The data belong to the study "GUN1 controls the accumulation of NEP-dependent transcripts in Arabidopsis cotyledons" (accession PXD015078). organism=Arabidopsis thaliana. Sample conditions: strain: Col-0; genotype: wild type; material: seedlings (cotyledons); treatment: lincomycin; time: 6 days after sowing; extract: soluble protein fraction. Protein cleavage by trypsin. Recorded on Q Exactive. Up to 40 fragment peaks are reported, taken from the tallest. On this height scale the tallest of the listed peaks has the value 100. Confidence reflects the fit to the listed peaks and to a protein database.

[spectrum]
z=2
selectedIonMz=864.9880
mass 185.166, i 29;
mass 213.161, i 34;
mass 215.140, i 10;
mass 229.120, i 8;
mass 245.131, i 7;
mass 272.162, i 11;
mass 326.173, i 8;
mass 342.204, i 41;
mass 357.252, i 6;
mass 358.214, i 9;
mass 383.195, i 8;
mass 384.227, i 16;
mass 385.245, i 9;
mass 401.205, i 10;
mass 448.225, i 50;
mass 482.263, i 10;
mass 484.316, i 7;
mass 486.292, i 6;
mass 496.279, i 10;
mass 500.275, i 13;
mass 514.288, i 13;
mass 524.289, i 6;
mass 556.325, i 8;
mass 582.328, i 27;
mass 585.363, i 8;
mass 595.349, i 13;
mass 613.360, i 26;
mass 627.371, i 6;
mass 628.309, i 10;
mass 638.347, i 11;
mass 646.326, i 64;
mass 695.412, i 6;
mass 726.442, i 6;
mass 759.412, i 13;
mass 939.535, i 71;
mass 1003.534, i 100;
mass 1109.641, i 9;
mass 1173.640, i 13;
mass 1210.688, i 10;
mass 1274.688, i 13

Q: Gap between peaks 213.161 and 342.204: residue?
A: The observed gap, 129.043, agrees with the residue mass of glutamate (E), 129.043.

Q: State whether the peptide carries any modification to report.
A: Yes. The peptide carries the following: oxidation on M14.

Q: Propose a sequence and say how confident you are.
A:
1. LVEITGIPFLPTPM[+15.9949]GK	firm

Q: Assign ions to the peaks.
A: 185.166 a2+, 213.161 b2+, 215.140 int(IT), 229.120 int(VE), 245.131 int(PF), 272.162 int(ITG), 342.204 b3+, 358.214 int(IPF), 384.227 y4-CH4SO+, 385.245 int(ITGI), 401.205 int(EITG), 448.225 y4+, 582.328 y6-CH4SO+, 585.363 a6+, 595.349 b6-H2O+, 613.360 b6+, 646.326 y6+, 695.412 y7-CH4SO+, 726.442 b7+, 759.412 y7+, 939.535 y9-CH4SO+, 1003.534 y9+, 1109.641 y11-CH4SO+, 1173.640 y11+, 1210.688 y12-CH4SO+, 1274.688 y12+

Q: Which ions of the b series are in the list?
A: b2, b3, b6 and b7.

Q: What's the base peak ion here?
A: The identity of the m/z 1003.534 peak is y9+: the last 9 residues (PFLPTPMGK), charge 1+.

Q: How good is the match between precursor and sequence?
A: The mass error is +4.8 ppm, as the calculated m/z is 864.9839.